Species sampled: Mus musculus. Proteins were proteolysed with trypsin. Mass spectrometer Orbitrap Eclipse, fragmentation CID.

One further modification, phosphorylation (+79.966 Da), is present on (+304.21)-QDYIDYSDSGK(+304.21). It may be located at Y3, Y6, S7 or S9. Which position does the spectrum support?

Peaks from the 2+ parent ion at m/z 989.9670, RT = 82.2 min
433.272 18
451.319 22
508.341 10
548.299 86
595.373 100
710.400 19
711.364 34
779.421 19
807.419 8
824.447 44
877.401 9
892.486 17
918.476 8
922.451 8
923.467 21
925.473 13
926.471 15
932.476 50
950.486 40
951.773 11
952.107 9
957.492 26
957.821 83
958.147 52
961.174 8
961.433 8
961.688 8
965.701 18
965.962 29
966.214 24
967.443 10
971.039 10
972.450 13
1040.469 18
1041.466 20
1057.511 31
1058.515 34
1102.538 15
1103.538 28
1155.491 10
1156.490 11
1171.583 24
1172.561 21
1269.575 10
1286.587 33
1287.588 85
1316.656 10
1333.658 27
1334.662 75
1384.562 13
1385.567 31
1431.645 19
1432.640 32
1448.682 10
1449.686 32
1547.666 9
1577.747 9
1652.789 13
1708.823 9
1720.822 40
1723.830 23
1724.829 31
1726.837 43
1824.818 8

Evidence: y5+ at 877.401 and b6+ at 1102.538. Fits S7. Does not fit Y6. What is seen for y3+ at 595.373, y4+ at 710.400 and b8+ at 1384.562 fits S7 and does not fit S9. The modification must be on S7, not on Y3, to fit b3+ at 711.364, b4+ at 824.447 and y6+ at 1040.469. site: S7 | peptide: (+304.21)-QDYIDYS(+79.97)DSGK(+304.21).

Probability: 0.99
Matched peaks: b1+ = 433.272 | y1+ = 451.319 | y2+ = 508.341 | b2+ = 548.299 | y3+ = 595.373 | y4+ = 710.400 | b3+ = 711.364 | y5-H3PO4+ = 779.421 | b4-NH3+ = 807.419 | b4+ = 824.447 | y5+ = 877.401 | b5-NH3+ = 922.451 | y6+ = 1040.469 | y6+ isotope = 1041.466 | y7-H3PO4+ = 1057.511 | y7-H3PO4+ isotope = 1058.515 | b6+ = 1102.538 | y7+ = 1155.491 | y7+ isotope = 1156.490 | b8-H3PO4+ = 1286.587 | y9-H3PO4+ = 1333.658 | b8+ = 1384.562 | y9+ = 1431.645 | y9+ isotope = 1432.640 | y10-H3PO4+ = 1448.682